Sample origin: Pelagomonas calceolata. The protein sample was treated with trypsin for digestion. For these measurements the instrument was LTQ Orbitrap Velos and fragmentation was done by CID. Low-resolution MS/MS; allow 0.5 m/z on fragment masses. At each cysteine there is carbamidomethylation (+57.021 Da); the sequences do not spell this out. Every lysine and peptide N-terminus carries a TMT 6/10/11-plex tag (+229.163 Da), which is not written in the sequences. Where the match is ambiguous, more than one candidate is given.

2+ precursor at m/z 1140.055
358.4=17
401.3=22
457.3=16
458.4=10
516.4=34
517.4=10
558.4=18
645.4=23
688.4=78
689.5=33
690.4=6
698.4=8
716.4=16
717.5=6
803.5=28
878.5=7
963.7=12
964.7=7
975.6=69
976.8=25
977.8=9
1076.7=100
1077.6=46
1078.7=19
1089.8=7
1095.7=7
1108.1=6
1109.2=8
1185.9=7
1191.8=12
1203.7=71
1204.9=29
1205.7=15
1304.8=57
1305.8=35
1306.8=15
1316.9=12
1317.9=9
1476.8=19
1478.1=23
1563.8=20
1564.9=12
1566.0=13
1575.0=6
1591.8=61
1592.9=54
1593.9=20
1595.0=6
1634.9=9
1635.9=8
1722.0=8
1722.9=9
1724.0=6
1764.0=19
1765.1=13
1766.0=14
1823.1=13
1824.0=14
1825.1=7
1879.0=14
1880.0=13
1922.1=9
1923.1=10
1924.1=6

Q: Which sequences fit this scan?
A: QVTSASGDLDLCDGDDLLR
Match confidence: 99%
Could also be: none close

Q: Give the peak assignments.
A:
358.4 → b1
401.3 → y3
457.3 → b2
516.4 → y4
517.4 → y4 13C
558.4 → b3
645.4 → b4
688.4 → y6
689.5 → y6 13C
698.4 → b5-H2O
716.4 → b5
717.5 → b5 13C
803.5 → b6 or y7
975.6 → b8
976.8 → b8 13C
1076.7 → y9
1077.6 → y9 13C
1185.9 → b10-H2O
1191.8 → y10
1203.7 → b10
1204.9 → b10 13C
1304.8 → y11
1305.8 → y11 13C
1476.8 → y13 or b12
1563.8 → y14
1564.9 → y14 13C
1575.0 → b13-NH3
1591.8 → b13
1592.9 → b13 13C
1634.9 → y15
1635.9 → y15 13C
1722.0 → y16
1722.9 → y16 13C
1823.1 → y17
1824.0 → y17 13C
1879.0 → b16
1880.0 → b16 13C
1922.1 → y18
1923.1 → y18 13C